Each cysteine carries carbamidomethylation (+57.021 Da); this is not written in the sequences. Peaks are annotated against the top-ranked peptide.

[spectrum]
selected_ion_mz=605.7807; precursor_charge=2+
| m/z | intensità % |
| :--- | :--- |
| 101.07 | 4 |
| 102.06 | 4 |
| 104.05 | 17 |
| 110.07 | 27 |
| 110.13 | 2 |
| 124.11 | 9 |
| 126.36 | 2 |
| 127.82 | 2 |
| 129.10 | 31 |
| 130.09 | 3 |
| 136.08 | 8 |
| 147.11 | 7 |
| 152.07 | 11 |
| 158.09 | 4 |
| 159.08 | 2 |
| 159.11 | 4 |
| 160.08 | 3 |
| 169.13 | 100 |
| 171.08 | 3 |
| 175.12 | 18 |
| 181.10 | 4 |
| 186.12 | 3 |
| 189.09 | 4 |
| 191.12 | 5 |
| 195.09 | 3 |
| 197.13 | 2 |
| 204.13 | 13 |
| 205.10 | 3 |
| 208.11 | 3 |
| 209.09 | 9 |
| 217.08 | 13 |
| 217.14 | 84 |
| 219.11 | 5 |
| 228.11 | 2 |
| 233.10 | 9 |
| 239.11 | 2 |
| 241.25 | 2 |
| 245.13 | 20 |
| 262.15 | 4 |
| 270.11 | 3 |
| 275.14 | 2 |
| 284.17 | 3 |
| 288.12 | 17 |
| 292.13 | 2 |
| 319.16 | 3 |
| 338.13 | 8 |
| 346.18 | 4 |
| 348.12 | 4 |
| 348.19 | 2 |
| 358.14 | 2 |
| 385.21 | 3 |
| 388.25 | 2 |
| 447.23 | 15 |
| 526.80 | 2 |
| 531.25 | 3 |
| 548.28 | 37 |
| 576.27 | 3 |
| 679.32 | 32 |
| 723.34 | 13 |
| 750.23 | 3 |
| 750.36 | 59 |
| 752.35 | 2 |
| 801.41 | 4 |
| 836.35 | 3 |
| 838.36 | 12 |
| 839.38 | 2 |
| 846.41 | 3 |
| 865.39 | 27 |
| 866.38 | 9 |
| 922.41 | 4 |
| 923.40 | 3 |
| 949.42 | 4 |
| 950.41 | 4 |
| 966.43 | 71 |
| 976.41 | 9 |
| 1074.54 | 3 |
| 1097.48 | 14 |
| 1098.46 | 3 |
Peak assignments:
y1	175.12
y2	262.15
y4	447.23
y5	548.28
y6	679.32
y7	750.36
y8	865.39
y9	966.43
y10	1097.48
b2	245.13
b3	346.18
b9	949.42
y1-NH3	158.09
y5-NH3	531.25
a2	217.14
int. TG	159.08
int. TD-CO	189.09
int. MT-CO	205.10
int. TD	217.08
int. MT	233.10
int. TDA-H2O	270.11
int. TDA	288.12
int. MTD	348.12
immonium Q	101.07
immonium M	104.05
Matches:
1. IMTDAMTGQSR (near certain, 99%)
Modified residues: none
Calculated monoisotopic mass: 1209.5482 Da
Precursor error: -1.1 ppm
Protein: mRNA binding post-transcriptional regulator (NCU00768, Q7SFW1)
Protein's organism: Neurospora crassa
Neutral mass: 1209.547 Da
Residues the ladder does not order: G8-Q9

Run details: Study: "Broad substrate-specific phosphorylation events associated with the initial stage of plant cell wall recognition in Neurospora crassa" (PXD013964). Source species: Neurospora crassa. Recorded for this sample: strain: FGSC 2489; genotype: wild type; medium: Vogel's salts, pre-grown on 2% sucrose; treatment: D-xylose; dose: 2 mM; time: 2 minute. The enzyme used for digestion was trypsin. The instrument was Q Exactive.